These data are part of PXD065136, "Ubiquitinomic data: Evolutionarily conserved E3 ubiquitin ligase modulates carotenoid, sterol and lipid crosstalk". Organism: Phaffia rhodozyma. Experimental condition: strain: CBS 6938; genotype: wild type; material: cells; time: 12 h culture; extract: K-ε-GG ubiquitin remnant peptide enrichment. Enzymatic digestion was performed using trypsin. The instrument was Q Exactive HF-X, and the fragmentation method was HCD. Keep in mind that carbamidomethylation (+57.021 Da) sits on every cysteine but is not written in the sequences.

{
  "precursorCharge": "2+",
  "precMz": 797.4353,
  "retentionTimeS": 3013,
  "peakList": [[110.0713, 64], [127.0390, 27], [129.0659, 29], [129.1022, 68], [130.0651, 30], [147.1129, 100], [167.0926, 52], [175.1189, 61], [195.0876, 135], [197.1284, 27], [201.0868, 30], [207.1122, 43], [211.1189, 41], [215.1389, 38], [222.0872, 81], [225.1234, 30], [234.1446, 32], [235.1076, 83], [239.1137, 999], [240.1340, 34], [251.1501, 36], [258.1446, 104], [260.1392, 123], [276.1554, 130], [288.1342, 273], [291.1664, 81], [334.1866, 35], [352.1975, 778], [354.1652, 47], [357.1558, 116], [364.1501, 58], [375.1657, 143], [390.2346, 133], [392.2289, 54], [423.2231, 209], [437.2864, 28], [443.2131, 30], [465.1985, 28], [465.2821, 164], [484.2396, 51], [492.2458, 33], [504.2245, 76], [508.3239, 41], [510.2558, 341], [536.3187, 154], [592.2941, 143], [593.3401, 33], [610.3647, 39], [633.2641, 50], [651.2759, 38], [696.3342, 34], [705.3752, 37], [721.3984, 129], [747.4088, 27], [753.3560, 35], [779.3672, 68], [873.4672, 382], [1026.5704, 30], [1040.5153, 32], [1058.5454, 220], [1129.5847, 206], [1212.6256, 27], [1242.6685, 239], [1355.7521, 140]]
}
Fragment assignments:
ion	m/z
y1 +K	147.1129
y2 +S	234.1446
y3 +G	291.1664
y4 +V	390.2346
y6 +SD	592.2941
y7 +I	705.3752
y9 +PA	873.4672
y11 +GQ	1058.5454
y12 +A	1129.5847
y13 +L	1242.6685
y14 +I	1355.7521
b2 +TH	239.1137
b3 +I	352.1975
b4 +L	465.2821
b5 +A	536.3187
b6 +G	593.3401
b7 +Q	721.3984
y1-H2O	129.1022
b3-H2O	334.1866
a2	211.1189
a4	437.2864
a5	508.3239
internal-AG	129.0659
internal-HI	251.1501
internal-PAISD	484.2396
imm H	110.0713
Assignment: THILAGQPAISDVGSK
Conf.: 99%
Mods: none | Elemental formula: C69H116N20O23 | Calculated mass: 1592.8522 Da | Bonds covered: 12 of 15 | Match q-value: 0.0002 | From protein: Large ribosomal subunit protein mL46 (A0A0F7SV87) | Species: Phaffia rhodozyma